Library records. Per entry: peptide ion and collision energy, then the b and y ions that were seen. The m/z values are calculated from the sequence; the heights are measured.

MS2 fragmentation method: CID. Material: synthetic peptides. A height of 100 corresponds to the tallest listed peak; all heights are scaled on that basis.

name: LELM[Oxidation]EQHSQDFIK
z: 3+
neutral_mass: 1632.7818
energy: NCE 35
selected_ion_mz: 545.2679
x: [243.134, 260.197, 356.218, 369.195, 407.265, 437.725, 449.210, 501.754, 503.253, 522.292, 556.756, 614.269, 632.296, 639.793, 650.351, 687.803, 696.335, 737.383, 744.345, 760.856, 874.442, 897.413, 984.445, 1002.500, 1131.543, 1227.531, 1374.599]
relInt: [12, 1, 1, 1, 2, 1, 1, 4, 1, 1, 1, 1, 1, 9, 1, 4, 100, 2, 1, 12, 1, 1, 1, 1, 1, 1, 1]
assignment: ["b2", "y2", "b3", "y6^2", "y3", "y7^2", "b7^2", "y8^2", "b4", "y4", "b9^2", "b10^2", "b5", "y10^2", "y5", "b11^2", "y11^2", "y6", "b12^2", "y12^2", "y7", "b7", "b8", "y8", "y9", "b10", "b11"]

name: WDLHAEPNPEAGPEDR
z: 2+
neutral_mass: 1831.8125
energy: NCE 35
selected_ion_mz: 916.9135
x: [290.146, 302.114, 415.198, 419.188, 482.220, 492.723, 516.241, 541.249, 552.257, 573.263, 595.267, 623.294, 630.786, 641.289, 644.300, 659.297, 709.818, 752.336, 766.360, 772.344, 773.342, 823.874, 829.858, 849.389, 870.395, 963.432, 984.438, 1060.485, 1081.491, 1189.527, 1210.533, 1260.564, 1281.571, 1317.586, 1414.639, 1418.630, 1543.681, 1658.708]
relInt: [2, 1, 4, 2, 1, 1, 6, 2, 9, 11, 5, 16, 2, 1, 16, 3, 7, 46, 53, 4, 9, 12, 4, 1, 21, 10, 4, 1, 100, 10, 36, 12, 33, 4, 1, 2, 3, 5]
assignment: ["y2", "b2", "b3", "y3", "b8^2", "y9^2", "y4", "y10^2", "b4", "y5", "b10^2", "b5", "b11^2", "y12^2", "y6", "b12^2", "y13^2", "b6", "y14^2", "b14^2", "y7", "y15^2", "b15^2", "b7", "y8", "b8", "y9", "b9", "y10", "b10", "y11", "b11", "y12", "b12", "b13", "y13", "b14", "b15"]

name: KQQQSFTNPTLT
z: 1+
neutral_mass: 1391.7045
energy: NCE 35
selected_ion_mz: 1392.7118
x: [385.219, 431.250, 513.278, 545.293, 600.310, 646.341, 747.378, 793.409, 848.426, 880.441, 962.469, 1008.500, 1059.522, 1136.558, 1160.569, 1264.617, 1273.654]
relInt: [1, 1, 1, 1, 2, 1, 6, 1, 10, 1, 49, 1, 4, 2, 10, 2, 100]
assignment: ["b3", "y4", "b4", "y5", "b5", "y6", "b6", "y7", "b7", "y8", "b8", "y9", "b9", "y10", "b10", "y11", "b11"]

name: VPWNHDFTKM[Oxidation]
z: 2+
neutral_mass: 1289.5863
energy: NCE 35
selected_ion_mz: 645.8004
x: [197.128, 294.148, 329.149, 375.172, 383.208, 395.196, 397.679, 448.706, 454.700, 497.251, 499.230, 542.264, 547.740, 563.277, 596.266, 634.310, 657.291, 749.337, 794.350, 896.405, 908.393, 997.453, 1094.472, 1125.548, 1191.525]
relInt: [5, 10, 2, 1, 4, 9, 3, 1, 1, 14, 7, 14, 29, 52, 100, 9, 5, 17, 14, 13, 10, 27, 13, 20, 1]
assignment: ["b2", "y2", "y5^2", "b6^2", "b3", "y3", "y6^2", "b7^2", "y7^2", "b4", "b8^2", "y4", "y8^2", "b9^2", "y9^2", "b5", "y5", "b6", "y6", "b7", "y7", "b8", "y8", "b9", "y9"]

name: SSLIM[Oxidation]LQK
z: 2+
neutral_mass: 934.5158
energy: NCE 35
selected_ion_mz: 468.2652
x: [147.113, 175.071, 268.149, 275.171, 288.155, 324.691, 381.233, 388.255, 401.239, 424.749, 535.291, 548.275, 648.375, 661.359, 761.459, 789.417, 848.491]
relInt: [20, 20, 1, 10, 21, 1, 86, 19, 23, 7, 65, 14, 100, 15, 72, 49, 2]
assignment: ["y1", "b2", "y4^2", "y2", "b3", "y5^2", "y6^2", "y3", "b4", "y7^2", "y4", "b5", "y5", "b6", "y6", "b7", "y7"]

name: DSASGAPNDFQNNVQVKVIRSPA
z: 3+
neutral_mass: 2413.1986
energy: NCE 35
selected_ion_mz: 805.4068
x: [272.166, 274.103, 274.140, 361.135, 385.748, 418.157, 430.241, 435.282, 489.194, 499.311, 543.325, 548.846, 586.247, 605.867, 662.888, 700.290, 726.918, 770.488, 800.452, 815.317, 857.965, 869.557, 886.914, 914.987, 936.448, 962.385, 997.615, 999.032, 1027.542, 1071.040, 1071.059, 1090.444, 1096.684, 1106.577, 1114.556, 1150.093, 1204.487, 1210.727, 1318.529, 1324.770, 1417.598, 1452.828, 1545.656, 1599.897, 1644.725]
relInt: [1, 2, 2, 5, 2, 2, 3, 4, 30, 4, 5, 3, 1, 4, 12, 3, 12, 5, 1, 1, 8, 3, 1, 5, 2, 2, 2, 41, 100, 65, 65, 2, 1, 9, 3, 1, 1, 1, 1, 1, 1, 1, 1, 1, 1]
assignment: ["y5^2", "b3", "y3", "b4", "y7^2", "b5", "y4", "y8^2", "b6", "y9^2", "y5", "y10^2", "b7", "y11^2", "y12^2", "b8", "y13^2", "y7", "y14^2", "b9", "y15^2", "y8", "b17^2", "y16^2", "b18^2", "b10", "y9", "y18^2", "y19^2", "b20^2", "y20^2", "b11", "y10", "y21^2", "b21^2", "y22^2", "b12", "y11", "b13", "y12", "b14", "y13", "b15", "y14", "b16"]